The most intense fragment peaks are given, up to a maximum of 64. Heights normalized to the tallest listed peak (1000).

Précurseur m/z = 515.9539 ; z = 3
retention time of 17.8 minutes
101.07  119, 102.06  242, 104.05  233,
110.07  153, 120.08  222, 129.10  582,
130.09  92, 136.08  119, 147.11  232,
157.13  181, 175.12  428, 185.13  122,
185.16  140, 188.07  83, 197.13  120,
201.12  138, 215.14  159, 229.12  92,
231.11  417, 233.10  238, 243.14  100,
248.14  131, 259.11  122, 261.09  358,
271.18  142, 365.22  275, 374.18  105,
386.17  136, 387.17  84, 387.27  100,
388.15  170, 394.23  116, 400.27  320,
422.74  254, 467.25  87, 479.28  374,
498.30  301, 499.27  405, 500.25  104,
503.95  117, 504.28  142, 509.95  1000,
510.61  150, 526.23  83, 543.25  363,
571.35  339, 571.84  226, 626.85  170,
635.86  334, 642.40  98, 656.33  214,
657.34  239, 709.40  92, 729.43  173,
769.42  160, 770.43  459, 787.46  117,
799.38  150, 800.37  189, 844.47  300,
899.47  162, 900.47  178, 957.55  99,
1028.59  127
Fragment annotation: 147.11: y1 +K, 400.27: y3 +PR, 642.40: y5 +NK, 729.43: y6 +S, 365.22: y6(2+), 844.47: y7 +D, 422.74: y7(2+), 957.55: y8 +L, 479.28: y8(2+), 1028.59: y9 +A, 635.86: y11(2+) +EI, 709.40: y12(2+) +F, 129.10: y1-18, 130.09: y1-17, 626.85: y11-18(2+), 259.11: b2-17, 387.17: b3-18, 388.15: b3-17, 500.25: b4-18, 101.07: a1, 248.14: a2, 509.95: prec-18(3+), 102.06: immonium E, 120.08: immonium F
Assignment: QFEIALDSNKPRK (confidence 99%)
Calculated monoisotopic mass: 1544.8311 Da
Mass error: +5.7 ppm
Intensity explained: 42%
Bonds covered: 9 of 12
Source protein: Phosphomethylpyrimidine synthase (thiC, P61428)
Observed mass: 1544.840 Da

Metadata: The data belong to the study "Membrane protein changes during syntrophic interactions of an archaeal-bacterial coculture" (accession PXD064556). Species listed for the study: Nitratidesulfovibrio vulgaris str. Hildenborough and Methanococcus maripaludis S2. The sample: treatment: monoculture; material: whole cells; medium: CCMA medium, anaerobic, 37 °C; time: stationary phase. The protein sample was treated with trypsin for digestion. Run on Orbitrap Exploris 480, fragmented with HCD.